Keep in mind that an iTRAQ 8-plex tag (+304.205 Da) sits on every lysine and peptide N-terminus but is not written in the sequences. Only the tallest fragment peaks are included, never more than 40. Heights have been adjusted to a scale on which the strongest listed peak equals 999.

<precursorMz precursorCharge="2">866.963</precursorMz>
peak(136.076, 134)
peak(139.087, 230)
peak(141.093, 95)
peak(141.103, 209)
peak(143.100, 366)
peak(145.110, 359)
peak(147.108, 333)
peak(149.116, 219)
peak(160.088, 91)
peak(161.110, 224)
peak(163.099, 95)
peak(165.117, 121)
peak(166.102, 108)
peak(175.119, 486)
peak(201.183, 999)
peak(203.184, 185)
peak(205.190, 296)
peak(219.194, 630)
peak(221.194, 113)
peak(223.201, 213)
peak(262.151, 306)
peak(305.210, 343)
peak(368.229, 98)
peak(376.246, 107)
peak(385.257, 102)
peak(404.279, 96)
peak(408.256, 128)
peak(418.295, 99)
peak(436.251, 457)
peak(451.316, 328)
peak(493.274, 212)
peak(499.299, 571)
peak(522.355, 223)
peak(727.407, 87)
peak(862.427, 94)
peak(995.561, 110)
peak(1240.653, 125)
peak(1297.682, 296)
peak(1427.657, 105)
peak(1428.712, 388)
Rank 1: MGPLSSELDNPLR
Confidence: 99%
Modifications: only the fixed ones
Chemical formula: C67[13C]7H125N20[15N]O24S
Theoretical neutral mass: 1731.9132 Da
Explained intensity: 34%
Backbone bonds with an ion: 6 of 12
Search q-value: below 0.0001
Protein: Ectonucleotide pyrophosphatase/phosphodiesterase 2 (ENPP2, A0A3Q1EN56)
Position in protein: 381-393
Stretches of unproven order: P3-E7, L8-D9, P11-L12
Identified fragments:
m/z 175.119: y1 +R
m/z 385.257: y3 +PL
m/z 499.299: y4 +N
m/z 727.407: y6 +LD
m/z 1240.653: y11
m/z 1297.682: y12 +G
m/z 436.251: b1 +M
m/z 493.274: b2 +G
m/z 368.229: y3-NH3
m/z 1428.712: b11-NH3
m/z 408.256: a1
m/z 305.210: cleaved tag

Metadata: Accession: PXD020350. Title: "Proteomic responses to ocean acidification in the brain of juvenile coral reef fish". Origin (species): Acanthochromis polyacanthus. The sample: material: whole brain; time: juvenile, 5 weeks old; extract: protein, tryptic peptides, SCX fractionated; mixed channels: control and elevated CO2 (short-term, long-term, inter-generational) for sensitive and tolerant parental phenotypes. Cleaved with trypsin. For these measurements the instrument was Q Exactive HF.